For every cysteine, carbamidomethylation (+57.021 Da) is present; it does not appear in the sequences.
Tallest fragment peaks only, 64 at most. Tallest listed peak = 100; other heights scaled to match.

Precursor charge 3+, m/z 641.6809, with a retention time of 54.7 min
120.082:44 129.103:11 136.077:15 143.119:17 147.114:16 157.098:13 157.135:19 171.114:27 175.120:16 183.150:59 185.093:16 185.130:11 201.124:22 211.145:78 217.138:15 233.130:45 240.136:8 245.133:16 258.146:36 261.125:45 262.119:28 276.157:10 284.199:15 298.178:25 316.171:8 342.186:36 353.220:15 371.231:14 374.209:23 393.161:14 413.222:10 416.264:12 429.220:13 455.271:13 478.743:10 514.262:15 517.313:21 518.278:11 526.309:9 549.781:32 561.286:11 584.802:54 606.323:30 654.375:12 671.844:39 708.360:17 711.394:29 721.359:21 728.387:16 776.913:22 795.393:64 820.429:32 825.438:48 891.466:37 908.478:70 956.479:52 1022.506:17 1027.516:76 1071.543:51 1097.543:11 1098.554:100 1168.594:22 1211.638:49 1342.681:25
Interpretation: LGISPLMLAAMNGHTAAVR (prob. 99%)
PTMs: none | Monoisotopic mass: 1922.0230 Da | Mass error: -1.1 ppm | Organism: Trichoplusia ni | Observed mass: 1922.021 Da | Order taken from the database: L1-G2, A16-V18
Annotated peaks:
m/z 143.12: a2
m/z 157.10: int. SP-CO
m/z 157.14: int. LA-CO
m/z 171.11: b2
m/z 175.12: y1
m/z 183.15: int. PL-CO
m/z 185.09: int. SP
m/z 185.13: int. LA
m/z 201.12: int. IS
m/z 211.15: int. PL
m/z 217.14: int. LM-CO
m/z 240.14: int. GIS-H2O
m/z 245.13: int. LM
m/z 258.15: int. GIS
m/z 284.20: b3
m/z 298.18: int. ISP
m/z 316.17: int. MLA
m/z 342.19: int. PLM
m/z 353.22: b4-H2O
m/z 371.23: b4
m/z 413.22: y8++
m/z 416.26: y4
m/z 429.22: int. SPLM
m/z 455.27: int. PLML
m/z 478.74: y9++
m/z 514.26: y10++
m/z 517.31: y5
m/z 526.31: int. PLMLA
m/z 549.78: y11++
m/z 606.32: y12++
m/z 654.38: y6
m/z 671.84: y13++
m/z 711.39: y7
m/z 728.39: y14++
m/z 776.91: y15++
m/z 820.43: y16++
m/z 825.44: y8
m/z 956.48: y9
m/z 1027.52: y10
m/z 1098.55: y11
m/z 1211.64: y12
m/z 1342.68: y13

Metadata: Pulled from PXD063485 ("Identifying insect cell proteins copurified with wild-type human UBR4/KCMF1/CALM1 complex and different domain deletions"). The sample was sourced from Trichoplusia ni. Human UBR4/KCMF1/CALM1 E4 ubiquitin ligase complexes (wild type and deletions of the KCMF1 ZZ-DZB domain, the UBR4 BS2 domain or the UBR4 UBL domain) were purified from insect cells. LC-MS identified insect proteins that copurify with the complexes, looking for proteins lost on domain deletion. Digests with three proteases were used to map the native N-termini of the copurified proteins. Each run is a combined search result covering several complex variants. Sample conditions: strain: High Five cells; material: purified recombinant human UBR4/KCMF1/CALM1 complex with copurified insect proteins; extract: HisTrap affinity and size-exclusion purification. Digestion was done with trypsin. Spectra were acquired by HCD fragmentation; the instrument was Orbitrap Exploris 480.